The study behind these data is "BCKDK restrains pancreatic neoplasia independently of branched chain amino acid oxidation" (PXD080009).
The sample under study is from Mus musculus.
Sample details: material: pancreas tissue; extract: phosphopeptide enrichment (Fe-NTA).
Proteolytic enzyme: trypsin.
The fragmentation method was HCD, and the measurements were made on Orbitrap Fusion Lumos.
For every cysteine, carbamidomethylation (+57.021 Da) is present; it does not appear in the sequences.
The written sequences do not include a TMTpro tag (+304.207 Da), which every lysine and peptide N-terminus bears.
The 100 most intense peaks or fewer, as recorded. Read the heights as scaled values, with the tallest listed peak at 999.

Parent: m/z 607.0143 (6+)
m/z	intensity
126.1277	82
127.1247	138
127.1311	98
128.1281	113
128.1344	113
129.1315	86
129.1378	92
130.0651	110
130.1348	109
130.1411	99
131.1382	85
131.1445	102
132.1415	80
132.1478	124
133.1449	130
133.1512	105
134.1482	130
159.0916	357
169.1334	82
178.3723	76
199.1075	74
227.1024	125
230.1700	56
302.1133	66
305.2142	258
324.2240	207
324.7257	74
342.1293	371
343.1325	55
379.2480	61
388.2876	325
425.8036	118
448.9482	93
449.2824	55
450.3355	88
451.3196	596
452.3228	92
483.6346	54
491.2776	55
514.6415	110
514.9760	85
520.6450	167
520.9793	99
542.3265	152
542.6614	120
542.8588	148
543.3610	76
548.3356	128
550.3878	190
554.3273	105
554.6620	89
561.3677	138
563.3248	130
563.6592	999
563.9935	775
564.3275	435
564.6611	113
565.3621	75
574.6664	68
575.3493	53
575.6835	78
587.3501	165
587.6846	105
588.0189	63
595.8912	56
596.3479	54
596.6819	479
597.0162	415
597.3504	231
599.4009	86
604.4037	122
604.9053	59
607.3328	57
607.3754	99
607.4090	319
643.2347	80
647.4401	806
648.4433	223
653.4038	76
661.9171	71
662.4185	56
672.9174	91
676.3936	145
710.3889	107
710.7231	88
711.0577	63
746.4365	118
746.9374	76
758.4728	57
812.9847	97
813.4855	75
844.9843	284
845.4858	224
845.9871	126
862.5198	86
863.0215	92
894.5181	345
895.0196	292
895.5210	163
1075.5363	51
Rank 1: IKPHLM[Oxidation]SQEVPEDWDKQPVK, 0.99
Calculated monoisotopic mass: 3636.0492 Da
Intensity explained: 80%
Residues whose order the peaks leave open: I1-K2, P3-H4, S7-Q8, P11-D13, K16-Q17
Fragment ions:
126.1277 → reporter ion
127.1247 → reporter ion
127.1311 → reporter ion
128.1281 → reporter ion
128.1344 → reporter ion
129.1315 → reporter ion
129.1378 → reporter ion
130.1348 → reporter ion
130.1411 → reporter ion
131.1382 → reporter ion
131.1445 → reporter ion
132.1415 → reporter ion
132.1478 → reporter ion
133.1449 → reporter ion
133.1512 → reporter ion
134.1482 → reporter ion
159.0916 → imm W
199.1075 → internal-PE-CO
227.1024 → internal-PE
302.1133 → internal-DW
305.2142 → intact tag
324.2240 → y(3)^2+
324.7257 → y(3)^2+ iso1
342.1293 → internal-PED
343.1325 → internal-PED iso1
425.8036 → b(2)^2+
448.9482 → b(6)^3+
449.2824 → b(6)^3+ iso1
451.3196 → y(1)
452.3228 → y(1) iso1
520.6450 → b(8)^3+
520.9793 → b(8)^3+ iso1
542.8588 → b(4)^2+
543.3610 → b(4)^2+ iso1
548.3356 → internal-DK
550.3878 → y(2)
561.3677 → internal-KQ
563.6592 → b(9)^3+
563.9935 → b(9)^3+ iso1
564.3275 → b(9)^3+ iso2
564.6611 → b(9)^3+ iso3
595.8912 → y(5)-NH3^2+
596.3479 → precursor-CH4SO^6+
596.6819 → b(10)^3+
597.0162 → b(10)^3+ iso1
597.3504 → b(10)^3+ iso2
599.4009 → b(5)^2+
604.4037 → y(5)^2+
604.9053 → y(5)^2+ iso1
643.2347 → internal-PEDWD
647.4401 → y(3)
648.4433 → y(3) iso1
653.4038 → y(6)-NH3^2+
661.9171 → y(6)^2+
662.4185 → y(6)^2+ iso1
672.9174 → b(6)^2+
676.3936 → internal-DKQ
710.3889 → b(13)^3+
710.7231 → b(13)^3+ iso1
711.0577 → b(13)^3+ iso2
746.4365 → y(7)-NH3^2+
746.9374 → y(7)-NH3^2+ iso1
758.4728 → y(4)-NH3
844.9843 → b(9)^2+
845.4858 → b(9)^2+ iso1
845.9871 → b(9)^2+ iso2
894.5181 → b(10)^2+
895.0196 → b(10)^2+ iso1
895.5210 → b(10)^2+ iso2
1075.5363 → internal-PEDWDK